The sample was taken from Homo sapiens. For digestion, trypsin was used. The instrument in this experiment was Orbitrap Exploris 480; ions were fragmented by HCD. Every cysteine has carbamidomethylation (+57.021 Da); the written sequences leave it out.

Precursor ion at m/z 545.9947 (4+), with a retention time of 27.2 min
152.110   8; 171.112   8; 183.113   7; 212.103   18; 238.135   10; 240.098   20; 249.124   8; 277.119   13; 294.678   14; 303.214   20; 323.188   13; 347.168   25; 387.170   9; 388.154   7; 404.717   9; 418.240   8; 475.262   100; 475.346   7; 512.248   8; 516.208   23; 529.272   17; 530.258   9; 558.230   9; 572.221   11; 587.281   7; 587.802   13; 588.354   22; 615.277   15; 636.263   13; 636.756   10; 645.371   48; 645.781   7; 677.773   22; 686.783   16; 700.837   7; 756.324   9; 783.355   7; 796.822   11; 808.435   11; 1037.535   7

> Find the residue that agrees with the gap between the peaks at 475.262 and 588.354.
The spacing comes out at 113.092. That corresponds to leucine or isoleucine (L/I), residue mass 113.084.

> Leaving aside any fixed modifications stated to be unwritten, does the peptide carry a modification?
Yes. Modification(s): cyclisation to pyroglutamate on the N-terminus and oxidation on M6.

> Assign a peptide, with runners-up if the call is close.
{"(-17.03)-QEFEVM(+15.99)EDHAGTYGLGDRK": "very strong, 99%"}

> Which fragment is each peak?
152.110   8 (y2++); 171.112   8 (internal GL); 183.113   7 (unassigned); 212.103   18 (unassigned); 238.135   10 (y4++); 240.098   20 (unassigned); 249.124   8 (internal EF-CO); 277.119   13 (internal EF); 294.678   14 (y5++); 303.214   20 (y2); 323.188   13 (y6++); 347.168   25 (unassigned); 387.170   9 (unassigned); 388.154   7 (b3); 404.717   9 (y7++); 418.240   8 (y3); 475.262   100 (y4); 475.346   7 (unassigned); 512.248   8 (unassigned); 516.208   23 (unassigned); 529.272   17 (unassigned); 530.258   9 (unassigned); 558.230   9 (unassigned); 572.221   11 (unassigned); 587.281   7 (unassigned); 587.802   13 (y11++); 588.354   22 (y5); 615.277   15 (unassigned); 636.263   13 (unassigned); 636.756   10 (b11++); 645.371   48 (y6); 645.781   7 (unassigned); 677.773   22 (unassigned); 686.783   16 (unassigned); 700.837   7 (y13-H2O++); 756.324   9 (unassigned); 783.355   7 (y14++); 796.822   11 (unassigned); 808.435   11 (y7); 1037.535   7 (y10)

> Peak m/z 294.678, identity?
The peak at m/z 294.678 is y5++: the last 5 residues (LGDRK), charge 2+.